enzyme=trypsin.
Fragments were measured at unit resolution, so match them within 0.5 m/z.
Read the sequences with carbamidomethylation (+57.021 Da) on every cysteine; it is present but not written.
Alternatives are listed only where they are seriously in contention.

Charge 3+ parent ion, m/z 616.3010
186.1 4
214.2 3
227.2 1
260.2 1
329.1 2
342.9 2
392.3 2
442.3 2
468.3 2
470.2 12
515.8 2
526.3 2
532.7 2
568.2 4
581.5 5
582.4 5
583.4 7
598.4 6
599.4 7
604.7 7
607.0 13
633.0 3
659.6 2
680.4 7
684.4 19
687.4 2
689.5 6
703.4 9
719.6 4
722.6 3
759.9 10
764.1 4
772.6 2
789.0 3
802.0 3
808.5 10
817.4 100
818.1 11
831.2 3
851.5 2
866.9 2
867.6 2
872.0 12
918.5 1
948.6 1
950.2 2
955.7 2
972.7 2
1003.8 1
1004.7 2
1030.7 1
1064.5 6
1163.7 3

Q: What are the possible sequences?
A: NVDLSKYDEVTIYCK - 0.99

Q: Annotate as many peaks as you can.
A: y3 470.2, y4 583.4, y5 684.4, y11^2 703.4, y12^2 759.9, y13^2 817.4, b2 214.2, b4 442.3, b9 1064.5, b10 1163.7, b11^2 633.0, b12^2 689.5, y13-H2O^2 808.5, b12-H2O^2 680.4, a2 186.1